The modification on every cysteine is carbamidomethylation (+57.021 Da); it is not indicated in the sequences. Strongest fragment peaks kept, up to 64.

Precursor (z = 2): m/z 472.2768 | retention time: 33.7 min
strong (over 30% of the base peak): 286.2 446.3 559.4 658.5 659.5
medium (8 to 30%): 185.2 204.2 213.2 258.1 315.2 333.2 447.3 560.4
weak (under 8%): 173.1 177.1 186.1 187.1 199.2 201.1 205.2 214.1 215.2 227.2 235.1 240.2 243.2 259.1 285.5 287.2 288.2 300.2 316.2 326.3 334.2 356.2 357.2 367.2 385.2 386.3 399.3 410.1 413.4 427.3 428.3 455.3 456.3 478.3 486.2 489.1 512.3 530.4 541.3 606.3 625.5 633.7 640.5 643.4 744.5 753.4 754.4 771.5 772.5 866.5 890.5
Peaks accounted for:
m/z 173.1: b2
m/z 204.2: y2
m/z 258.1: a3
m/z 286.2: b3
m/z 315.2: y3-H2O
m/z 333.2: y3
m/z 367.2: b4-H2O
m/z 385.2: b4
m/z 446.3: y4
m/z 447.3: y4 iso1
m/z 559.4: y5
m/z 560.4: y5 iso1
m/z 658.5: y6
m/z 659.5: y6 iso1
m/z 771.5: y7
m/z 772.5: y7 iso1
Peptide candidates:
#1 DGIVILEGK (99%)
Modified residues: none; Formula: C42H74N10O14; Matched intensity: 74%; Cleavages seen: 6 of 8; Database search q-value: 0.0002; Measured neutral mass: 942.539 Da; Stretches of unproven order: D1-G2, G8-K9

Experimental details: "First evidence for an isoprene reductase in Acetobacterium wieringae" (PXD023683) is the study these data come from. Sample details: organism: enrichment culture (Acetobacterium wieringae and Comamonas sp.); material: cells; medium: H2/bicarbonate minimal medium; treatment: isoprene; time: 10 days. The peptides result from digestion with trypsin. Instrument: Orbitrap Fusion Lumos, HCD. Low-resolution MS/MS; allow 0.5 m/z on fragment masses.